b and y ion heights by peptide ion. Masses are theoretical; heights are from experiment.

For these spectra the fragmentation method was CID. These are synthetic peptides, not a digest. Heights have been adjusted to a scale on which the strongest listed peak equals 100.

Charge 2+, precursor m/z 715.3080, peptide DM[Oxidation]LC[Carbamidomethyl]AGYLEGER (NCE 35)
'263.070','23.0' (b2+); '304.162','3.0' (y2+); '361.183','33.0' (y3+); '376.154','21.0' (b3+); '490.226','40.0' (y4+); '527.735','2.0' (y9++)
'536.184','19.0' (b4+); '584.277','10.0' (y10++); '603.310','58.0' (y5+); '607.221','29.0' (b5+); '657.794','9.0' (y11++); '664.243','11.0' (b6+)
'766.373','26.0' (y6+); '823.394','100.0' (y7+); '827.306','30.0' (b7+); '894.432','78.0' (y8+); '940.390','24.0' (b8+); '1054.462','66.0' (y9+)
'1069.433','24.0' (b9+); '1126.454','3.0' (b10+); '1167.546','42.0' (y10+); '1255.497','8.0' (b11+)

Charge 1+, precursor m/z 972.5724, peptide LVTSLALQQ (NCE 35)
'388.219','4.0' (y3+); '459.256','9.0' (y4+); '514.324','7.0' (b5+); '572.340','4.0' (y5+); '585.361','44.0' (b6+); '659.372','7.0' (y6+)
'698.445','89.0' (b7+); '760.420','18.0' (y7+); '826.503','100.0' (b8+)

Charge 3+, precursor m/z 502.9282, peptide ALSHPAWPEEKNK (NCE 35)
'185.128','8.0' (b2+); '195.129','2.0' (y3++); '253.640','2.0' (b5++); '259.650','3.0' (y4++); '261.156','6.0' (y2+); '272.160','5.0' (b3+)
'324.172','2.0' (y5++); '372.698','37.0' (y6++); '382.198','8.0' (b7++); '389.251','9.0' (y3+); '409.219','8.0' (b4+); '430.724','4.0' (b8++)
'465.738','4.0' (y7++); '495.246','5.0' (b9++); '518.293','9.0' (y4+); '549.783','43.0' (y9++); '559.767','3.0' (b10++); '577.309','7.0' (b6+)
'618.312','10.0' (y10++); '623.814','2.0' (b11++); '647.336','11.0' (y5+); '661.828','100.0' (y11++); '680.836','7.0' (b12++); '718.370','5.0' (y12++)
'744.389','27.0' (y6+); '763.389','24.0' (b7+); '989.484','2.0' (b9+); '1098.558','7.0' (y9+)

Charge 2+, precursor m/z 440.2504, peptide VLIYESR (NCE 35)
'213.160','42.0' (b2+); '262.151','3.0' (y2+); '326.244','16.0' (b3+); '334.174','8.0' (y5++); '391.194','7.0' (y3+); '489.307','3.0' (b4+)
'554.257','41.0' (y4+); '618.350','2.0' (b5+); '667.341','100.0' (y5+); '780.425','3.0' (y6+)

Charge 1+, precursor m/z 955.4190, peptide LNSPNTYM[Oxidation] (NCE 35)
'329.117','2.0' (y2+); '412.219','2.0' (b4+); '430.164','5.0' (y3+); '526.262','6.0' (b5+); '544.207','3.0' (y4+); '627.310','7.0' (b6+)
'641.260','100.0' (y5+); '728.292','75.0' (y6+); '790.373','54.0' (b7+); '842.335','3.0' (y7+)